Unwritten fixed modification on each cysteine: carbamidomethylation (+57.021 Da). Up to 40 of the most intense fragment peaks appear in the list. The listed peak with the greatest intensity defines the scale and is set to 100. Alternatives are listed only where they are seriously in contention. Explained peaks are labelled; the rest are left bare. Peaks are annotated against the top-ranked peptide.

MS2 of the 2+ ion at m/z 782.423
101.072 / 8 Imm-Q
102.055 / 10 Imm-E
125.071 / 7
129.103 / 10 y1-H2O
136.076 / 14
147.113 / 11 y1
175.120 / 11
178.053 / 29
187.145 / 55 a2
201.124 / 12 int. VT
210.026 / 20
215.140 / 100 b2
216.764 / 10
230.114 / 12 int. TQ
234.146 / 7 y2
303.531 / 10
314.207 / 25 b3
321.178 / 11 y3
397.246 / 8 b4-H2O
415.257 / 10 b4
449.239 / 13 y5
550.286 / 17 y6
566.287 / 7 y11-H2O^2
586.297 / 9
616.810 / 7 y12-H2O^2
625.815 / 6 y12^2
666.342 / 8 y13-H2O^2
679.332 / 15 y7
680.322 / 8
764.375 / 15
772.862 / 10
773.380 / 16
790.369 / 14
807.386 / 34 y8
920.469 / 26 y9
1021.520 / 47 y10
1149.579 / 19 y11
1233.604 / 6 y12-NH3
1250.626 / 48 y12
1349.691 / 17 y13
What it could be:
* TLVTQTIQETGASSK	99%
Mods: none | Source protein: GatB/YqeY domain-containing protein (KB449_16740, A0ABT6TIH0) | Residues: 101-115 | Order not shown by the fragments: T1-L2, G11-A12

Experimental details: Species sampled: Cohnella sp. A xanthan-degrading Cohnella sp. isolate from spoiled food thickener was grown on LB, glucose mineral medium or xanthan mineral medium. Culture supernatant secretomes (three biological replicates per medium) were compared by label-free proteomics to find xanthan-induced enzymes, leading to the xanthanase CspXan9 and its novel CBM66 xanthan-binding module. Sample conditions: strain: 56 VKM B-36720; genome: JAZDQE000000000; material: culture supernatant (secretome); extract: in-gel tryptic digest. enzyme=trypsin. MS/MS on Q Exactive HF, fragmentation by HCD.